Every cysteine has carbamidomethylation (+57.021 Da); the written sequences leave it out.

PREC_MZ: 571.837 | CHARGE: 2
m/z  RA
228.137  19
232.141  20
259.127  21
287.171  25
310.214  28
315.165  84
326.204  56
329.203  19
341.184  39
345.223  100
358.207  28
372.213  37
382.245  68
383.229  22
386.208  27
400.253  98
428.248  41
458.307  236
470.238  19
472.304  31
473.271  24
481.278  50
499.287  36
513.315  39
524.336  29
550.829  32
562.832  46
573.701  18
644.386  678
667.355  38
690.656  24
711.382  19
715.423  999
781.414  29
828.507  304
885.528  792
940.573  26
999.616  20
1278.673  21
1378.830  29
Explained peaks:
| m/z | ion |
|---|---|
| 232.141 | y2 +GR |
| 345.223 | y3 +I |
| 458.307 | y4 +I |
| 644.386 | y5 +W |
| 715.423 | y6 +A |
| 828.507 | y7 +L |
| 885.528 | y8 +G |
| 315.165 | b4 |
| 428.248 | b5 +L |
| 499.287 | b6 +A |
| 481.278 | b6-H2O |
| 667.355 | b7-H2O |
| 287.171 | a4 |
| 400.253 | a5 |
| 562.832 | parent-H2O(2+) |
Leading candidate: SGLGLAWIIGR - 99%
Mods: none; Formula: C53H87N15O13; Share of listed intensity explained: 83%; Source protein: Glutathione S-transferase 3, mitochondrial (Mgst3, Q9CPU4); Location: 87-97; Taxon: Mus musculus; Peptide ends: one end was not made by the enzyme

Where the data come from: The sample originates from Mus musculus. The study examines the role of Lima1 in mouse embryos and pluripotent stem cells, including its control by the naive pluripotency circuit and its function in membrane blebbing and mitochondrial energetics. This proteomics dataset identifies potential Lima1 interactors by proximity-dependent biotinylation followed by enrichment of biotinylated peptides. Sample details: treatment: proximity-dependent biotinylation of Lima1 interactors; extract: anti-biotin antibody enrichment of biotinylated peptides. Proteins were proteolysed with trypsin. Instrument = timsTOF Pro. The software merged each recognised isotope cluster into one peak at charge 1.